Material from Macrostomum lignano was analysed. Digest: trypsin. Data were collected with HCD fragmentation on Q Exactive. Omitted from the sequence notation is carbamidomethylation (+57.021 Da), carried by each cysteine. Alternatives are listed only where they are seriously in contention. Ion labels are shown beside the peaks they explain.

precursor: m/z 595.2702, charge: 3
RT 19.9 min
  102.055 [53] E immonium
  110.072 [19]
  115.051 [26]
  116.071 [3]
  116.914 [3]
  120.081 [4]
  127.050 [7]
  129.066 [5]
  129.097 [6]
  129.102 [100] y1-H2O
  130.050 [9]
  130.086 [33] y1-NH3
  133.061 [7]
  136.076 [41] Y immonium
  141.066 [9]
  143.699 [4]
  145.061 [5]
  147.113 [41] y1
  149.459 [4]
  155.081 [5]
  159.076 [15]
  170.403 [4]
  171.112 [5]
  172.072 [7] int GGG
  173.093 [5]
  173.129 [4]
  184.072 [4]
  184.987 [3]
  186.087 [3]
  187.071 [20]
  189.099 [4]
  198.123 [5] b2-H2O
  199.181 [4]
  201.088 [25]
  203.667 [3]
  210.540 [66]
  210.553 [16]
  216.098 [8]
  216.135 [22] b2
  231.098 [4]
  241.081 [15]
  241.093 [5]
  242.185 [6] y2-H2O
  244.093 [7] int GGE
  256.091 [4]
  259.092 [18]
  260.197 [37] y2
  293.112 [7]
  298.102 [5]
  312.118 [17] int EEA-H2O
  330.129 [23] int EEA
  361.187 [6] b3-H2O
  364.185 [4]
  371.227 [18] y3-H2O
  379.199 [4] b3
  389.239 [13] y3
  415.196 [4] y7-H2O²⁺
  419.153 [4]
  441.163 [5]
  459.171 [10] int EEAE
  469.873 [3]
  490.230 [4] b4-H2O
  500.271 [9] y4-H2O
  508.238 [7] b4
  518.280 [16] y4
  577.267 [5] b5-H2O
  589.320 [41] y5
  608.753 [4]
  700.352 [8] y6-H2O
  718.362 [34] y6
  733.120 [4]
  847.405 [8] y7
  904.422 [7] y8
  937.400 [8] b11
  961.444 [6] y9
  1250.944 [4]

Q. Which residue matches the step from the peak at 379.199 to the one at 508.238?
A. Spacing 129.039 -> glutamate (E), residue mass 129.043.

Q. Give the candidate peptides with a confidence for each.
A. SKYESGGGGGGEEAEEIK (99%)

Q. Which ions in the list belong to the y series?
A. y1, y2, y3, y4, y5, y6, y7, y8 and y9.

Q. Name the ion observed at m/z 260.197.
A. You are looking at y2 at m/z 260.197, which corresponds to the last 2 residues (IK), charge 1+.

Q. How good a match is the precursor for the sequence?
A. We calculate m/z 595.2709, so the error is -1.1 ppm.

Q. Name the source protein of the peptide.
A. Paramyosin (A0A1I8JI03), residues 1399 to 1416 (other genes whose proteins hold it: 3).